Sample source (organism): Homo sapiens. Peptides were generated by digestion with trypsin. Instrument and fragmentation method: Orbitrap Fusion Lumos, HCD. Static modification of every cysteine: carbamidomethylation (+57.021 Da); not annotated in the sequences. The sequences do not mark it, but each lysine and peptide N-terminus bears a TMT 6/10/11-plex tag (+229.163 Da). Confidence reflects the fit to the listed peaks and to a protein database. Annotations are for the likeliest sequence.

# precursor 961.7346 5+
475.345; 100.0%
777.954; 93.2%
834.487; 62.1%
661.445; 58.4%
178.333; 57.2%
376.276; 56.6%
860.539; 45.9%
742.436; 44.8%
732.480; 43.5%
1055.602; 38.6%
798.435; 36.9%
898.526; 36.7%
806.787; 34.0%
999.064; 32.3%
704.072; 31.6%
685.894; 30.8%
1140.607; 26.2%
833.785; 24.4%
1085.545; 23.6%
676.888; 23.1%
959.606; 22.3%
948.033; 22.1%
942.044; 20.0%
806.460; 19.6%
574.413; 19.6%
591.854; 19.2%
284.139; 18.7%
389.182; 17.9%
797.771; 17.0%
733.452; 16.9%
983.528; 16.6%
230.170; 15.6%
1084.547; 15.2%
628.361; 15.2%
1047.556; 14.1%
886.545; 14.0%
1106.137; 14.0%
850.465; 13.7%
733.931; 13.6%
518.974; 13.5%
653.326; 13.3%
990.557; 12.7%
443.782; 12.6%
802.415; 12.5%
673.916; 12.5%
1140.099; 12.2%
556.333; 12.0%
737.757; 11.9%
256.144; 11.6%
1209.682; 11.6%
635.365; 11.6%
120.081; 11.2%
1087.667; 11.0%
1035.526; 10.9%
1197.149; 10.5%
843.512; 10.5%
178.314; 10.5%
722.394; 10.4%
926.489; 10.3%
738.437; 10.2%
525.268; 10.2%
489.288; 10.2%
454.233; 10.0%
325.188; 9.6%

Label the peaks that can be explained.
[(230.170, "tag ion"), (256.144, "int. PW-28"), (284.139, "int. PW"), (325.188, "int. PLN"), (376.276, "y1"), (443.782, "b5(2+)"), (454.233, "int. PLNE"), (475.345, "y2"), (525.268, "int. PLNEA"), (556.333, "b7(2+)"), (574.413, "y3"), (591.854, "b8(2+)"), (635.365, "b9(2+)"), (653.326, "int. PLNEAQ"), (661.445, "y4"), (676.888, "b10-18(2+)"), (685.894, "b10(2+)"), (732.480, "y5"), (733.931, "b11-17(2+)"), (742.436, "b11(2+)"), (777.954, "b12(2+)"), (806.460, "y13(2+)"), (834.487, "b13(2+)"), (843.512, "y6-17"), (860.539, "y6"), (886.545, "b5"), (898.526, "b14(2+)"), (942.044, "b15(2+)"), (948.033, "y15(2+)"), (959.606, "y7"), (990.557, "b16-17(2+)"), (999.064, "b16(2+)"), (1055.602, "b17(2+)"), (1087.667, "y8"), (1106.137, "b18(2+)")]

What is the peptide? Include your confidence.
* KGAGNPQASTLALQSNITQCLLGQPWPLNEAQVQASVVK [0.99]

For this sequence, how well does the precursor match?
With a calculated m/z of 961.7336, the error comes to +1.1 ppm.

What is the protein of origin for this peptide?
Treacle protein (TCOF1, Q13428), residues 1279 to 1317.

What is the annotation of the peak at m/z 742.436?
The signal at m/z 742.436 corresponds to b11(2+), namely the first 11 residues (KGAGNPQASTL), charge 2+.

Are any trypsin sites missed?
Missed cleavage count: 1; located after K1.